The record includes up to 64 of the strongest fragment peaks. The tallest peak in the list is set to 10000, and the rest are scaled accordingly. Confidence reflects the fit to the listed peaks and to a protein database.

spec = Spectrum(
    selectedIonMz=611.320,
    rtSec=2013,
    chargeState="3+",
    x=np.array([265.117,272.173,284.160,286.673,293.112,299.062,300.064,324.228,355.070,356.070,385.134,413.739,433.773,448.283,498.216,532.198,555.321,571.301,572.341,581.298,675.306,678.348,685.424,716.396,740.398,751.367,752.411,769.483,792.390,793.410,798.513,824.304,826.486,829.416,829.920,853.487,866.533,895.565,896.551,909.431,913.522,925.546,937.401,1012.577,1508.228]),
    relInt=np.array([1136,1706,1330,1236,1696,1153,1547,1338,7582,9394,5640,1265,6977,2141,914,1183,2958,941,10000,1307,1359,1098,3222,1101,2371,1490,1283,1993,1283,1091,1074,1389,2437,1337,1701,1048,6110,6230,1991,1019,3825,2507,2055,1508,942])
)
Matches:
* YEFPGDDIPIIPGSALK (confidence 0.90)
Intensity explained: 36%
Bonds covered: 6 of 16
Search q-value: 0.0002
Residues whose order the peaks leave open: Y1-E2, F3-D7, P12-K17
Peak assignments: {"572.341": "y6+", "286.673": "y6++", "685.424": "y7+", "798.513": "y8+", "895.565": "y9+", "448.283": "y9++", "293.112": "b2+", "824.304": "b7+", "937.401": "b8+", "555.321": "y6-NH3+", "265.117": "a2+", "324.228": "internal-IPI", "385.134": "internal-PGDD", "498.216": "internal-PGDDI"}

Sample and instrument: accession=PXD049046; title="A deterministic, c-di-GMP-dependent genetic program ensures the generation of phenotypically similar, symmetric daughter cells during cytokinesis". Sample from Myxococcus xanthus. Conditions of this sample: material: cells; treatment: biotin 100 µM and cephalexin 35 µg/ml; time: 4 h; medium: 1% CTT liquid medium; extract: streptavidin enrichment of biotinylated proteins, on-bead tryptic digest. The proteins were cleaved with trypsin. These are HCD spectra acquired on Orbitrap Exploris 480.